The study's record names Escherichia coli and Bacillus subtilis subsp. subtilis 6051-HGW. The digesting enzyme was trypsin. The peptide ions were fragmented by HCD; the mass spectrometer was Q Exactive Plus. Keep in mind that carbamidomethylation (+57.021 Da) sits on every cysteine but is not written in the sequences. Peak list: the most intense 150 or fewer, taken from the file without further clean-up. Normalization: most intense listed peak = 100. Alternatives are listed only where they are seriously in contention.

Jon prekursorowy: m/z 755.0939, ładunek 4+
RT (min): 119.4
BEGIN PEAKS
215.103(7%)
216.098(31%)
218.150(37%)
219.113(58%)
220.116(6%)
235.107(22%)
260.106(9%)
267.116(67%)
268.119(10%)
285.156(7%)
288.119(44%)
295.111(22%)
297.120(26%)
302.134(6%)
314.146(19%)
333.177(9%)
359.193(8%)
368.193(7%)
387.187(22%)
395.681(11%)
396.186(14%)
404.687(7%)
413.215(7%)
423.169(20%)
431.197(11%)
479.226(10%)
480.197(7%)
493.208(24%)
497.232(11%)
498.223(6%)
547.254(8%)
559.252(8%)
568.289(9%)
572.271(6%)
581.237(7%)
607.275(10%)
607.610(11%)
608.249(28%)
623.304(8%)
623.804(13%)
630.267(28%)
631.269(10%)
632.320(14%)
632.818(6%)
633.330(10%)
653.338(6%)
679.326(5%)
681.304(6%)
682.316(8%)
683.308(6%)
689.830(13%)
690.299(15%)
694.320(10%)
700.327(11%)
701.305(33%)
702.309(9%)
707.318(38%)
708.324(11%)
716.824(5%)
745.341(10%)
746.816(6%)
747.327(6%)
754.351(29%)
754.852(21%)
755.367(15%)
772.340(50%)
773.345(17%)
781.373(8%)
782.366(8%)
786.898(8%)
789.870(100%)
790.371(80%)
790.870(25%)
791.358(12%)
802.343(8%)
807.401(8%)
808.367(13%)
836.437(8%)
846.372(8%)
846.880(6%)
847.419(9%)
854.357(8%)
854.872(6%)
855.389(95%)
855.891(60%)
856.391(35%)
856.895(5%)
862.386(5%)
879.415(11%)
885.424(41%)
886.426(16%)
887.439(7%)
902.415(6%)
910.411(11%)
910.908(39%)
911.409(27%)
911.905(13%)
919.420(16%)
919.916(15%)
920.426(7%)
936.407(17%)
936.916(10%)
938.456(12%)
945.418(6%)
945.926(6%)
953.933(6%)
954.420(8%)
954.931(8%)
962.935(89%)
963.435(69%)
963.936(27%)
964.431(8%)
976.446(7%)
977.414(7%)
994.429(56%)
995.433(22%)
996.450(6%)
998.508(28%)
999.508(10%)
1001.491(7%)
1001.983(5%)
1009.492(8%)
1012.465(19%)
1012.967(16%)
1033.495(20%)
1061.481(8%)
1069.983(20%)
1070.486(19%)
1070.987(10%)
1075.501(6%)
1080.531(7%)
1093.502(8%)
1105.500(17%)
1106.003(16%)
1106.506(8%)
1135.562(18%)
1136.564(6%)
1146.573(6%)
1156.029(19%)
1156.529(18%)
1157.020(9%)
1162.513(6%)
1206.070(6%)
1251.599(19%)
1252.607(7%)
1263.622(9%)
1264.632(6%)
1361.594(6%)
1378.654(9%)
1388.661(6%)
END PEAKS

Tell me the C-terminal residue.
K = lysine.

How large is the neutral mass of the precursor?
The m/z less the proton mass (1.00728), all multiplied by 4, is 3016.346 Da.

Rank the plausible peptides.
#1 YMQGQVTADVSQMAEDQHLLAAHCDAK, probability 99%

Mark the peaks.
* 215.103 = internal DV
* 216.098 = internal SQ
* 218.150 = y2
* 260.106 = internal MQ
* 267.116 = a2
* 268.119 = a2 13C
* 285.156 = internal GQV
* 288.119 = internal TAD
* 295.111 = b2
* 302.134 = internal DVS
* 314.146 = internal QGQ
* 333.177 = y3
* 387.187 = internal VTAD
* 413.215 = internal QGQV
* 423.169 = b3
* 493.208 = y4
* 568.289 = y10 2+
* 608.249 = b5
* 623.804 = y11-NH3 2+
* 630.267 = y5
* 631.269 = y5 13C
* 632.320 = y11 2+
* 632.818 = y11 2+ 13C
* 679.326 = a6
* 689.830 = y12 2+
* 701.305 = y6
* 702.309 = y6 13C
* 707.318 = b6
* 708.324 = b6 13C
* 745.341 = y13-H2O 2+
* 772.340 = y7
* 773.345 = y7 13C
* 789.870 = y14 2+
* 790.371 = y14 2+ 13C
* 790.870 = y14 2+ 13C2
* 808.367 = b7
* 855.389 = y15 2+
* 855.891 = y15 2+ 13C
* 856.391 = y15 2+ 13C2
* 856.895 = y15 2+ 13C3
* 885.424 = y8
* 886.426 = y8 13C
* 910.411 = y16-H2O 2+
* 910.908 = y16-NH3 2+
* 911.409 = y16-NH3 2+ 13C
* 911.905 = y16-NH3 2+ 13C2
* 919.420 = y16 2+
* 919.916 = y16 2+ 13C
* 920.426 = y16 2+ 13C2
* 953.933 = y17-H2O 2+
* 954.420 = y17-NH3 2+
* 962.935 = y17 2+
* 963.435 = y17 2+ 13C
* 963.936 = y17 2+ 13C2
* 964.431 = y17 2+ 13C3
* 994.429 = b9
* 995.433 = b9 13C
* 998.508 = y9
* 999.508 = y9 13C
* 1012.465 = y18 2+
* 1012.967 = y18 2+ 13C
* 1069.983 = y19 2+
* 1070.486 = y19 2+ 13C
* 1070.987 = y19 2+ 13C2
* 1093.502 = b10
* 1105.500 = y20 2+
* 1106.003 = y20 2+ 13C
* 1106.506 = y20 2+ 13C2
* 1135.562 = y10
* 1136.564 = y10 13C
* 1156.029 = y21 2+
* 1156.529 = y21 2+ 13C
* 1157.020 = y21 2+ 13C2
* 1162.513 = b11-H2O
* 1263.622 = y11
* 1264.632 = y11 13C
* 1378.654 = y12

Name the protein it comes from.
tRNA-modifying protein YgfZ (ygfZ, P0ADE8, Escherichia coli), residues 40 to 66.